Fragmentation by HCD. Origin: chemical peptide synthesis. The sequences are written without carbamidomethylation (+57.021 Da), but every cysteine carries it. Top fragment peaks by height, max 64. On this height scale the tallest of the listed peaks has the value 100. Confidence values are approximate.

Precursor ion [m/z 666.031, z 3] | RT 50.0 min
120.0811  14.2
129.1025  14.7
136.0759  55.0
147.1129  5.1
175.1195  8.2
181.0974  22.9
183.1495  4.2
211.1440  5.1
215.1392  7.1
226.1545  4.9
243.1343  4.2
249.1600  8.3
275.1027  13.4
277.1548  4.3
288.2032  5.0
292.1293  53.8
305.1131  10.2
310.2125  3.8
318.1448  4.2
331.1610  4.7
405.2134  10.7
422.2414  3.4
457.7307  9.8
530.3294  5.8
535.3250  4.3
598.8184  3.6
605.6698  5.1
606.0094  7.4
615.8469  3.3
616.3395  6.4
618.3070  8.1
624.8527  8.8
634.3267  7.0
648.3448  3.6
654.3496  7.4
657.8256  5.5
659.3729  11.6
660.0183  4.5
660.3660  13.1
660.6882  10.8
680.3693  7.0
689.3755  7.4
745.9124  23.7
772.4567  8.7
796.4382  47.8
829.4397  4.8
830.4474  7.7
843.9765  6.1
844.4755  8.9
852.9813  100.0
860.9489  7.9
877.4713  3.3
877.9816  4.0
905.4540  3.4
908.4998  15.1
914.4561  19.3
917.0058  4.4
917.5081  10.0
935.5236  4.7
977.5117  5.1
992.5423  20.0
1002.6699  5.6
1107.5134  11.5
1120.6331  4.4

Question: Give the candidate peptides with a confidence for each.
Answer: YQLTLEQKGYLEELLR
Posterior probability: 99%

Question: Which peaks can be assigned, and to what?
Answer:
imm. Y	136.0759
y1	175.1195
int(LT)	215.1392
int(LE)	243.1343
int(YL-CO)	249.1600
b2-NH3	275.1027
int(YL)	277.1548
y2	288.2032
b2	292.1293
b3	405.2134
y4	530.3294
y10-H2O^2	615.8469
y10-NH3^2	616.3395
y10^2	624.8527
y5	659.3729
y11-H2O^2	680.3693
y11^2	689.3755
y12^2	745.9124
y6	772.4567
y13^2	796.4382
y14-H2O^2	843.9765
y14-NH3^2	844.4755
y14^2	852.9813
y15-NH3^2	908.4998
y15^2	917.0058
y7-H2O	917.5081
y7	935.5236
y8	992.5423
y9	1120.6331

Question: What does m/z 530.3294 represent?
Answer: The peak at m/z 530.3294 belongs to y4, i.e. the last 4 residues (ELLR), charge 1+.

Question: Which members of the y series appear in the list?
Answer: y1, y2, y4, y5, y6, y7, y8, y9, y10, y11, y12, y13, y14 and y15.

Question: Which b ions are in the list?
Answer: b2 and b3.